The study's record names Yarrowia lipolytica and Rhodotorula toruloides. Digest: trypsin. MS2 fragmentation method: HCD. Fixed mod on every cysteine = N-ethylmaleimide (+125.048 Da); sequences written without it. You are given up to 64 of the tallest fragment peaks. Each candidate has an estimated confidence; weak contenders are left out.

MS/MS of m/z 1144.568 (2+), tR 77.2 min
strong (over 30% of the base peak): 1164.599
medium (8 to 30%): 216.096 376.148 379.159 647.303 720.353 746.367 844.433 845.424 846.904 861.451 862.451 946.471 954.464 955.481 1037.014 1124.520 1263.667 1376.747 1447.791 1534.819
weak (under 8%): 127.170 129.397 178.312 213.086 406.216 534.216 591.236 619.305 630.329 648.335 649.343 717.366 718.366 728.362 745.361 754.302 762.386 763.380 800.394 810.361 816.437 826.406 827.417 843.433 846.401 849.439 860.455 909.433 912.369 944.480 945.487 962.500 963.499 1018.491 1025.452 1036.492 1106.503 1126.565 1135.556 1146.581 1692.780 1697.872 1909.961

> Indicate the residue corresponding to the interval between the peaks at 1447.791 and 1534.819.
The observed gap, 87.028, agrees with the residue mass of serine (S), 87.032.

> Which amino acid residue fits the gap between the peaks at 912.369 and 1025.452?
The gap amounts to 113.083; the matching residue is leucine or isoleucine (L/I) at residue mass 113.084.

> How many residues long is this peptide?
It contains 20 residues.

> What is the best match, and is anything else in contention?
1. SQYPDYSALVPLPHPAEFEK (99%)

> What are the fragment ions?
int. PD = 213.086 | b(2) = 216.096 | int. YPD = 376.148 | b(3) = 379.159 | int. PDYSA = 534.216 | b(5) = 591.236 | int. PDYSAL = 647.303 | y(6) = 720.353 | b(6) = 754.302 | y(15)^2 = 849.439 | b(8) = 912.369 | y(17)-H2O^2 = 946.471 | y(8) = 954.464 | y(17)^2 = 955.481 | b(9) = 1025.452 | y(18)^2 = 1037.014 | b(10)-H2O = 1106.503 | b(10) = 1124.520 | parent-H2O^2 = 1135.556 | y(10)-H2O = 1146.581 | y(10) = 1164.599 | y(11) = 1263.667 | y(12) = 1376.747 | y(13) = 1447.791 | y(14) = 1534.819 | y(15) = 1697.872 | y(17) = 1909.961

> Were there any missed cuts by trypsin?
There are none.

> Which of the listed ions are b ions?
b2, b3, b5, b6, b8, b9 and b10.